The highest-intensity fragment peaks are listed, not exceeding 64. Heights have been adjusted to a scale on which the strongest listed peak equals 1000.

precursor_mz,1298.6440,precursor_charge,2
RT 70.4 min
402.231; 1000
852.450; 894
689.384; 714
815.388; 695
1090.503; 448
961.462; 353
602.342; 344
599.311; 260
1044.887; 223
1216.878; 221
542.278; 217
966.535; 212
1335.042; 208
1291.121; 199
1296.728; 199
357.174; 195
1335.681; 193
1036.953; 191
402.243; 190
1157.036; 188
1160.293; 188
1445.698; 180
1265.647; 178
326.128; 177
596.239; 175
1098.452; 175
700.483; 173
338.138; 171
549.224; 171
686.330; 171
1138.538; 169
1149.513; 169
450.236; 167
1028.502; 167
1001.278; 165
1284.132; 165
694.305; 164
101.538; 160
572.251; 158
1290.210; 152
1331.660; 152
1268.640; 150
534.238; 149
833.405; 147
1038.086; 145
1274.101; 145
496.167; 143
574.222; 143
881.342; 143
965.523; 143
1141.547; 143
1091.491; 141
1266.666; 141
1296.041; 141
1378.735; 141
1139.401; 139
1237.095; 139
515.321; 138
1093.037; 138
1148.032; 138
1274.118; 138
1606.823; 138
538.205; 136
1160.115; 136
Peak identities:
402.231  y4
515.321  y5 +L
602.342  y6 +S
689.384  y7 +S
852.450  y8 +Y
965.523  y9 +I
1265.647  y11 +NW
1378.735  y12 +I
1157.036  y20 2+
542.278  b4
599.311  b5 +G
686.330  b6 +S
833.405  b7 +F
961.462  b8 +Q
1090.503  b9 +E
1331.660  b11 +QI
1445.698  b12 +N
1148.032  y20-H2O 2+
815.388  b7-H2O
Interpretation: [+57.0215]-LLEEGSFQEQINWIYSSLPASK
Posterior probability: 0.75
Other possibilities: another sequence or form 0.25
Observed mass: 2595.273 Da

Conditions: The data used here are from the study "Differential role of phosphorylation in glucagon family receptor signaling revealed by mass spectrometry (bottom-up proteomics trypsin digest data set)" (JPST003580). Species of origin: Homo sapiens. Experimental condition: strain: FreeStyle 293-F; material: cells; treatment: glucagon (1-29); dose: 1 µM; time: 10 min. Protein digestion was performed with trypsin.